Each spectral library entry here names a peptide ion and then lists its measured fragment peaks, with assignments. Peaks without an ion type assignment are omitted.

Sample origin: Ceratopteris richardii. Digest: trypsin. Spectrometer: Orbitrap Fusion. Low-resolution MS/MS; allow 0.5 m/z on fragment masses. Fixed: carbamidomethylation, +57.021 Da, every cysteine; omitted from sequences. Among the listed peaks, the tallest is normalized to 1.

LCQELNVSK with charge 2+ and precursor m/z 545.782
234.13 = 0.060 y2 | 273.97 = 0.173 b2 | 333.14 = 0.049 y3 | 402.14 = 0.063 b3 | 447.20 = 0.089 y4 | 489.28 = 0.458 y8(2+) | 513.14 = 0.054 b4-H2O | 531.10 = 0.068 b4
560.18 = 0.092 y5 | 644.15 = 0.057 b5 | 689.25 = 0.183 y6 | 690.19 = 0.057 y6 13C | 800.26 = 0.103 y7-NH3 | 817.17 = 1.000 y7 | 818.15 = 0.461 y7 13C | 840.25 = 0.039 b7-NH3
857.24 = 0.097 b7 | 858.24 = 0.060 b7 13C
Confidence in the match: 0.99

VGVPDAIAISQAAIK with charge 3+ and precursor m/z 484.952
260.20 = 0.243 y2 | 326.86 = 0.267 b7(2+) | 331.23 = 0.239 y3 | 362.39 = 0.736 b8(2+) | 365.75 = 0.352 y7(2+) | 401.23 = 0.367 y8(2+) | 418.85 = 0.553 b9(2+) | 440.27 = 0.161 a5
453.43 = 0.318 b10-H2O(2+) | 462.22 = 0.667 b10(2+) | 530.28 = 0.241 y5 | 539.31 = 0.394 b6 | 561.95 = 0.453 b12(2+) | 597.54 = 0.682 b13(2+) | 599.54 = 0.281 y12(2+) | 617.37 = 1.000 y6
618.26 = 0.281 y6 13C | 652.41 = 0.822 b7 | 653.85 = 0.889 b14(2+) | 723.32 = 0.666 b8 | 724.41 = 0.349 b8 13C | 730.31 = 0.344 y7 | 801.58 = 0.456 y8 | 802.43 = 0.176 y8 13C
1193.73 = 0.210 b13
Confidence in the match: 0.99

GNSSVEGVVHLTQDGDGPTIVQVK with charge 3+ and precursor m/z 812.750
473.34 = 0.382 y4 | 712.34 = 0.402 b14(2+) or b8-H2O | 740.92 = 0.316 b15(2+) | 798.47 = 0.379 b16(2+) | 841.35 = 0.755 y8 | 842.22 = 0.456 y8 13C | 931.97 = 0.943 y18(2+) | 982.77 = 0.908 b20(2+)
996.54 = 1.000 y19(2+) | 1031.96 = 0.381 b21(2+) | 1046.14 = 0.266 y20(2+) | 1145.54 = 0.393 b23(2+)
Confidence in the match: 0.99

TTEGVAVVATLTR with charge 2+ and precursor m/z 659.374
276.19 = 0.204 y2 | 389.18 = 0.167 b4 or y3 | 470.17 = 0.108 b5-H2O | 488.19 = 0.170 b5 | 490.34 = 0.346 y4 | 491.20 = 0.142 y4 13C | 541.25 = 0.153 b6-H2O | 558.35 = 0.165 y11(2+)
561.36 = 0.290 y5 | 562.35 = 0.139 y5 13C | 608.84 = 0.822 y12(2+) | 650.30 = 1.000 precursor-H2O(2+) | 739.50 = 0.110 b8-H2O | 757.42 = 0.332 b8 | 759.36 = 0.423 y7 | 828.32 = 0.198 b9
830.45 = 0.657 y8 | 831.51 = 0.316 y8 13C | 986.58 = 0.216 y10 | 1024.57 = 0.146 b11-H2O | 1115.75 = 0.194 y11
Confidence in the match: 0.99